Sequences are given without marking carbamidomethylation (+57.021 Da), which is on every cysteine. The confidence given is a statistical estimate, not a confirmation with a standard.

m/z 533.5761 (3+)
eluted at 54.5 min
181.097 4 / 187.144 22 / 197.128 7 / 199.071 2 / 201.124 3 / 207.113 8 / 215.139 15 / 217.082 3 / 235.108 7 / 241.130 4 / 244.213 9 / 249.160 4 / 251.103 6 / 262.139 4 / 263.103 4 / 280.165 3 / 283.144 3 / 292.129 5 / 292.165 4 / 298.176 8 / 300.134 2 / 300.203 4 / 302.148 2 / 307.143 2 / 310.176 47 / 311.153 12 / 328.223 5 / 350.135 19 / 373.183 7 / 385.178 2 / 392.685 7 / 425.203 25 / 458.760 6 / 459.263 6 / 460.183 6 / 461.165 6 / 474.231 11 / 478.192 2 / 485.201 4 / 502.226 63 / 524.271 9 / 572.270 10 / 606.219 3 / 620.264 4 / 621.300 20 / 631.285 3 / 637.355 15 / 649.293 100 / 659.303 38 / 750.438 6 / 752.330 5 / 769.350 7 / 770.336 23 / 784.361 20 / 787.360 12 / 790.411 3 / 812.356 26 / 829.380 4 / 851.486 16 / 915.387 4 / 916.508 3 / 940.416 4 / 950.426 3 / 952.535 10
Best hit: TRDEFYQSFDYK, 99%
Error: +1.0 ppm; Explained intensity: 67%; Cleavages seen: 8 of 11; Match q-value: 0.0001; Protein match: TNase-like domain-containing protein (EHI_005150, C4M0A8); Protein positions: 454-465; Species: Entamoeba histolytica; Order taken from the database: T1-D3, Y11-K12
Peak annotations: 207.113 int(SF-CO), 235.108 int(SF), 241.130 b2-NH3, 263.103 int(FD), 292.129 int(YQ), 292.165 y2-H2O, 310.176 y2, 350.135 int(SFD), 373.183 b3, 385.178 y6-H2O^2, 425.203 y3, 474.231 a4, 478.192 int(QSFD), 485.201 b4-NH3, 502.226 b4, 572.270 y4, 621.300 a5, 631.285 b5-H2O, 649.293 b5, 659.303 y5, 769.350 y6-H2O, 770.336 y6-NH3, 784.361 a6, 787.360 y6, 812.356 b6, 940.416 b7, 950.426 y7
Likely co-fragmented peptide: ITTIIVYDK, charge 2, m/z 533.31; its peaks: 215.139 b2, 262.139 y2, 524.271 y4, 637.355 y5, 750.438 y6, 851.486 y7, 952.535 y8

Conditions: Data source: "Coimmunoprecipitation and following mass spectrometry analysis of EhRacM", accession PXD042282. Sample species: Entamoeba histolytica HM-1:IMSS. Sample conditions: strain: HM-1:IMSS; material: trophozoites; genotype: empty vector (pEhEx-HA mock); treatment: DSP crosslinking; medium: BIS medium; extract: anti-HA co-immunoprecipitation eluate. The proteins had been digested by trypsin. Data acquired on Orbitrap Fusion Lumos.